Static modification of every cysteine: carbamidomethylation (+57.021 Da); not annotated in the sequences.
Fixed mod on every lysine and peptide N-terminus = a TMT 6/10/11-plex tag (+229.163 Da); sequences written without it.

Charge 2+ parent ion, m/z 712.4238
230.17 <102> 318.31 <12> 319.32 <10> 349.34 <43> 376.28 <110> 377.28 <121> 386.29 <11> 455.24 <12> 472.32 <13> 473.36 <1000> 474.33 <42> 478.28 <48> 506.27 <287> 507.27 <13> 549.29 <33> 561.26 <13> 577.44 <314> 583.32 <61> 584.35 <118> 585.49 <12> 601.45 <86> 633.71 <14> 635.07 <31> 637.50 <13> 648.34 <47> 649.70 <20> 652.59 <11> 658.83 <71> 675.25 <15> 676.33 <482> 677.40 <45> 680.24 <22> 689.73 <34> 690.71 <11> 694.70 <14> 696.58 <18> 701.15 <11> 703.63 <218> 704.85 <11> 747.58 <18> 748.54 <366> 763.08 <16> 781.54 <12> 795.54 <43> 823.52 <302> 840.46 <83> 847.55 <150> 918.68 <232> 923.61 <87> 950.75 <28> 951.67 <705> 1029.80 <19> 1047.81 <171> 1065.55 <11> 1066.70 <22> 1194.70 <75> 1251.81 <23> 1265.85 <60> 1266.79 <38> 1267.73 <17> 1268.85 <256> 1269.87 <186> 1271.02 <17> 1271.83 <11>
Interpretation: FEAVFQPK (secure, 99%)
PTMs: only the fixed ones
Elemental formula: C63[13C]8H108N12[15N]2O16
Calculated mass: 1422.8277 Da
Source protein: Narbonolide/10-deoxymethynolide synthase PikA1 (PAPYR_8948, A0ABQ8U9J5)
Taxon: Paratrimastix pyriformis
Residues the ladder does not order: none
Peak annotations: 376.28 [y1 +K], 473.36 [y2 +P], 601.45 [y3 +Q], 748.54 [y4 +F], 847.55 [y5 +V], 918.68 [y6 +A], 1047.81 [y7 +E], 377.28 [b1 +F], 506.27 [b2 +E], 577.44 [b3 +A], 676.33 [b4 +V], 823.52 [b5 +F], 951.67 [b6 +Q], 583.32 [y3-H2O], 584.35 [y3-NH3], 349.34 [a1], 478.28 [a2], 549.29 [a3], 648.34 [a4], 795.54 [a5], 923.61 [a6], 703.63 [precursor-H2O++], 474.33 [y2 isotope], 507.27 [b2 isotope], 585.49 [y3-NH3 isotope], 677.40 [b4 isotope]

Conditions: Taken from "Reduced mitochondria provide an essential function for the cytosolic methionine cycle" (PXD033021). The sample was obtained from Paratrimastix pyriformis. Sample conditions: material: cells; tmt channels: differential centrifugation subcellular fractions (LOPIT). Peptides were generated by digestion with trypsin. Setup: Orbitrap Fusion, CID. Expect fragment mass errors of up to 0.5 m/z.